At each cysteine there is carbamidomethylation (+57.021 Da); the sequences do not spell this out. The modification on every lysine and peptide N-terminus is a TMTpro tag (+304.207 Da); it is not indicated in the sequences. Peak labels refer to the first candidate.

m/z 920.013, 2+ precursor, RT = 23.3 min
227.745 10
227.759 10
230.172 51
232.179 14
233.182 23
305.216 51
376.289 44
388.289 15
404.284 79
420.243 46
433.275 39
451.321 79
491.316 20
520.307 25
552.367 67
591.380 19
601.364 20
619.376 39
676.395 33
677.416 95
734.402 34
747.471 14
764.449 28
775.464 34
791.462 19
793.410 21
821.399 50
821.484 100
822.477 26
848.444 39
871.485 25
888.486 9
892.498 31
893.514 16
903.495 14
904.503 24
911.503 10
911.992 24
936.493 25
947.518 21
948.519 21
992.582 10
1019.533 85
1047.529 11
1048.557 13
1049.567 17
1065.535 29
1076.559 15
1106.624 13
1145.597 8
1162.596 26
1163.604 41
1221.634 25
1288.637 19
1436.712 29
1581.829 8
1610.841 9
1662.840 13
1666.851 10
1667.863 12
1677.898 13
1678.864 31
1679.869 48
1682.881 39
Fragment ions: 451.321 = y1 +K; 677.416 = y3 +PE; 791.462 = y4 +N; 892.498 = y5 +T; 433.275 = b1 +Q; 520.307 = b2 +S; 619.376 = b3 +V; 734.402 = b4 +D; 848.444 = b5 +N; 947.518 = b6 +V; 1048.557 = b7 +T; 1162.596 = b8 +N; 601.364 = b3-H2O; 591.380 = a3; 911.503 = precursor-NH3++; 305.216 = tag ion; 948.519 = b6 isotope; 1049.567 = b7 isotope
Possible peptides:
1. QSVDNVTNPEK - 99%
PTMs: only the fixed ones; Formula: C66[13C]14H133N17[15N]4O27; Calculated monoisotopic mass: 1838.0031 Da

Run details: The sample was obtained from Homo sapiens. enzyme=trypsin. How were the ions fragmented? By HCD.